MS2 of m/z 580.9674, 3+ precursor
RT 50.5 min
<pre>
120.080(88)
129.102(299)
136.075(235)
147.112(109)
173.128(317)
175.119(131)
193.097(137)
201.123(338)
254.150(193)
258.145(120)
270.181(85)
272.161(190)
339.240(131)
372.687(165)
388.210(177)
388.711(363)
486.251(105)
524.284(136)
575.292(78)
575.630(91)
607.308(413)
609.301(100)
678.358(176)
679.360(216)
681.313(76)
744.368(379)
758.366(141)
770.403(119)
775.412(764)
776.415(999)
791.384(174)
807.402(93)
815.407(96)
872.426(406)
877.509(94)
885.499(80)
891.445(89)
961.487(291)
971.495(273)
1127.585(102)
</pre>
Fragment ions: y1 = 175.119, y6++ = 372.687, prec-NH3+++ = 575.292, prec-NH3+++ M+1 = 575.630, y5 = 607.308, y6 = 744.368, b7 = 770.403, y7 = 815.407, y8 = 872.426, y9 = 971.495, y11 = 1127.585
Peptide matches: {"KDLEQGVVGAHGLLC(+45.99)R": "firm"}
Modified residues: methylthio (MMTS) blocking on C15
Chemical formula: C73H125N23O22S2
Precursor mass error: -0.4 ppm
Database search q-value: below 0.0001
Source protein: Glyoxylate reductase/hydroxypyruvate reductase (Grhpr, Q91Z53)
Position in protein: 43-58
Precursor neutral mass: 1739.880 Da

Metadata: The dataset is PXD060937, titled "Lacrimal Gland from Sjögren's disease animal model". The sample was obtained from Mus musculus. Sample conditions: material: lacrimal gland; strain: BALB/c; health: healthy control; time: 38 weeks of age; extract: urea lysate, S-Trap tryptic digest. Digest: trypsin. Measured on Orbitrap Fusion ETD (HCD).